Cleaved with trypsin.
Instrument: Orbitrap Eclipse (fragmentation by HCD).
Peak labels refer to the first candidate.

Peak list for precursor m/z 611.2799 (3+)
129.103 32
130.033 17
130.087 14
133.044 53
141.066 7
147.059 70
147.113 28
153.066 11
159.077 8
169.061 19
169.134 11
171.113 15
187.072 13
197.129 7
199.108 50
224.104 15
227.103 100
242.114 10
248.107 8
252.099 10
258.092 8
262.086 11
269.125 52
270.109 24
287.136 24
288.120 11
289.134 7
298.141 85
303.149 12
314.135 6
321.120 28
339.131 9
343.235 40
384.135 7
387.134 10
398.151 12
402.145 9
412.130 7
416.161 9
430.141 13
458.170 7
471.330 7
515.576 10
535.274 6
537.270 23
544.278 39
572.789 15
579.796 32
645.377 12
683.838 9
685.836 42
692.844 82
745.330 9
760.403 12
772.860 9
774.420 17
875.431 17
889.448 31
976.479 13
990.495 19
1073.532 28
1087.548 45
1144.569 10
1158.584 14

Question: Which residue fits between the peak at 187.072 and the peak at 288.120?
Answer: A difference of 101.048 is observed; it matches threonine (T), residue mass 101.048.

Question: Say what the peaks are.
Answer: 298.141: internal-PEA, 692.844: y12(2+), 133.044: C(cam) immonium, 1087.548: y9, 343.235: y3, 544.278: y9(2+), 579.796: y10(2+), 129.103: y1-H2O, 889.448: y7, 147.113: y1, 270.109: b3-H2O, 169.061: b2-H2O, 990.495: y8, 774.420: y6, 130.087: y1-NH3, 1158.584: y10, 430.141: b4-H2O, 187.072: b2, 645.377: y5, 288.120: b3, 515.576: y13(3+), 387.134: internal-C[+57.0215]PE, 683.838: y12-H2O(2+), 416.161: internal-GTC[+57.0215]P, 772.860: y13(2+), 159.077: a2, 471.330: y4, 458.170: internal-C[+57.0215]PEA, 535.274: y9-H2O(2+), 314.135: internal-PTD

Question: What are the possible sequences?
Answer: EGTC[+57.0215]PEAPTDEC[+71.0371]KPVK
Confidence: strong